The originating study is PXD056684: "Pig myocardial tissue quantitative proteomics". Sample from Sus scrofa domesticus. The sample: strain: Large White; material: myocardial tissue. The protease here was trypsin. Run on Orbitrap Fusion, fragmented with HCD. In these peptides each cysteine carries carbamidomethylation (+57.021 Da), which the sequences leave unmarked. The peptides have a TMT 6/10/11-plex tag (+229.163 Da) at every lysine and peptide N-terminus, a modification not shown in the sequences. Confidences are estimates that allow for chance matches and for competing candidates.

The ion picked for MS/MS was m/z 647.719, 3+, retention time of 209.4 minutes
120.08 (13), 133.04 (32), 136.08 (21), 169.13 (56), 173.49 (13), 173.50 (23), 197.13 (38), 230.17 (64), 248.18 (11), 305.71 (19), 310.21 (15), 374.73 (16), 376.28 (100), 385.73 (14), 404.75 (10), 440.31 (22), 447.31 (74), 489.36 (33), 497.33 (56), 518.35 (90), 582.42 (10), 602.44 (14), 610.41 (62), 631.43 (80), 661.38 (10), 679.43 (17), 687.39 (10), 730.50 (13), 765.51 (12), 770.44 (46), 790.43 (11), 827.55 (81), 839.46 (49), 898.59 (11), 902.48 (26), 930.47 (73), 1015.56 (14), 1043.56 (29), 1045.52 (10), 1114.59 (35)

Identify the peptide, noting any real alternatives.
PIGLCCIAPVLAAK
Estimated confidence: secure

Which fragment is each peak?
| m/z | ion |
|---|---|
| 376.28 | y1 |
| 518.35 | y3 |
| 827.55 | y6 |
| 631.43 | y4 |
| 447.31 | y2 |
| 930.47 | b6 |
| 230.17 | tag ion |
| 610.41 | b4 |
| 169.13 | int PV-CO |
| 497.33 | b3 |
| 770.44 | b5 |
| 197.13 | int PV |
| 1114.59 | b8 |
| 133.04 | immonium C(cam) |
| 1043.56 | b7 |
| 902.48 | a6 |
| 440.31 | b2 |
| 310.21 | int PVL |
| 1015.56 | a7 |
| 730.50 | y5 |
| 898.59 | y7 |
| 582.42 | a4 |

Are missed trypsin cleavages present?
No.

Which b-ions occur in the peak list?
b2, b3, b4, b5, b6, b7 and b8.